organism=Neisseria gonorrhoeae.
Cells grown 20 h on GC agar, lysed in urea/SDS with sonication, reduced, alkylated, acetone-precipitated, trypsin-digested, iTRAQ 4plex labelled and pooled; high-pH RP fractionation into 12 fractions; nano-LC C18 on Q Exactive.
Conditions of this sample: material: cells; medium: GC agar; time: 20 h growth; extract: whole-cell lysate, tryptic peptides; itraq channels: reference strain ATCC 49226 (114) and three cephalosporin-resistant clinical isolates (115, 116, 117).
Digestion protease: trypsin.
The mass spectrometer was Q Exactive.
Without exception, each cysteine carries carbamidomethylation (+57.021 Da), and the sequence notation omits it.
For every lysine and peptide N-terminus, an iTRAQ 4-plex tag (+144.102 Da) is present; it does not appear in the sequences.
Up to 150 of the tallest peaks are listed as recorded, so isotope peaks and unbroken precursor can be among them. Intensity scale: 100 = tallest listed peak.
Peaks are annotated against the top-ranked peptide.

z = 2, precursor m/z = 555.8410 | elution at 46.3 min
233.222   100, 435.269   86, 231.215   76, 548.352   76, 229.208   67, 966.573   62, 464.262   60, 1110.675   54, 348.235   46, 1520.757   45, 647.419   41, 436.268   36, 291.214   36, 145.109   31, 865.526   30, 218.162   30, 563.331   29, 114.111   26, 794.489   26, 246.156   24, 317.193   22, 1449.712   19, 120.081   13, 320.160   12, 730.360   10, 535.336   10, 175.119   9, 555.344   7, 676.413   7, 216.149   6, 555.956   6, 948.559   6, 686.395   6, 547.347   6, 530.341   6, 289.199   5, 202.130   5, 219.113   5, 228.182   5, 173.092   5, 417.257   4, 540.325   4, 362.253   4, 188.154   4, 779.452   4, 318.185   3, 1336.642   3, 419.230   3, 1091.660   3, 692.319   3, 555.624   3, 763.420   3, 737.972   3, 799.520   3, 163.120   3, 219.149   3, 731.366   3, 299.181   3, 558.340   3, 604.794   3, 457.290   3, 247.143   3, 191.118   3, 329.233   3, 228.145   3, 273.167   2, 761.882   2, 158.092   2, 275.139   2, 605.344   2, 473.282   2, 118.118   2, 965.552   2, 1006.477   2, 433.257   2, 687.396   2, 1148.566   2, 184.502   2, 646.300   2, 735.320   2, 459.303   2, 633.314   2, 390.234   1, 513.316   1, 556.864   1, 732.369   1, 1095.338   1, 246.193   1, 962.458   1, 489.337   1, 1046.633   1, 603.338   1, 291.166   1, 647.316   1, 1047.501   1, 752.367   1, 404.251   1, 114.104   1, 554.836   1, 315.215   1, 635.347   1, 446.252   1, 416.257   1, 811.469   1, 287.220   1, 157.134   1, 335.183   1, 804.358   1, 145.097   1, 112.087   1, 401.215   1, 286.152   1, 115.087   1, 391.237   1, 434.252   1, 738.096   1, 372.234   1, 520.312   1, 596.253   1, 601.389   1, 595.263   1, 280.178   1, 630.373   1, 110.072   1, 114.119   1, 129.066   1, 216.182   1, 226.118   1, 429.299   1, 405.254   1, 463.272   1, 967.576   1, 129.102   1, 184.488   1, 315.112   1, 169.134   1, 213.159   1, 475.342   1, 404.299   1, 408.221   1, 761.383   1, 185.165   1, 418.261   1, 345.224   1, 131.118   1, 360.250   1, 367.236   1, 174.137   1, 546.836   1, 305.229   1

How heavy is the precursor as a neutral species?
1109.667 Da, which is the difference m/z − 1.00728 multiplied by 2.

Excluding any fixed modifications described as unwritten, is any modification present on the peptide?
None to report.

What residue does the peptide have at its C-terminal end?
The residue is lysine (K).

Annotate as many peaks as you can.
114.104 -> tag reporter; 114.111 -> tag reporter; 114.119 -> tag reporter; 120.081 -> imm F; 145.109 -> whole tag; 185.165 -> internal-VL-28; 191.118 -> internal-AF-28; 213.159 -> internal-VL; 218.162 -> a1; 219.113 -> internal-AF; 219.149 -> internal-FV-28; 246.156 -> b1; 247.143 -> internal-FV; 289.199 -> a2; 291.214 -> y1; 299.181 -> b2-18; 317.193 -> b2; 348.235 -> y2; 417.257 -> y3-18; 418.261 -> y3-18 M+1; 435.269 -> y3; 436.268 -> y3 M+1; 446.252 -> b3-18; 464.262 -> b3; 530.341 -> y4-18; 535.336 -> a4; 546.836 -> precursor-18^2; 548.352 -> y4; 563.331 -> b4; 647.419 -> y5; 676.413 -> b5; 794.489 -> y6; 865.526 -> y7; 1110.675 -> precursor

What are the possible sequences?
TAFVLSGK
Assignment confidence: 0.99

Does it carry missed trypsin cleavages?
There are none.

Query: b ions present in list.
b1, b2, b3, b4 and b5.

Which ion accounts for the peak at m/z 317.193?
You are looking at b2 at m/z 317.193, which corresponds to the first 2 residues (TA), charge 1+.

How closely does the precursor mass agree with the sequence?
-1.2 ppm, based on a calculated m/z of 555.8417.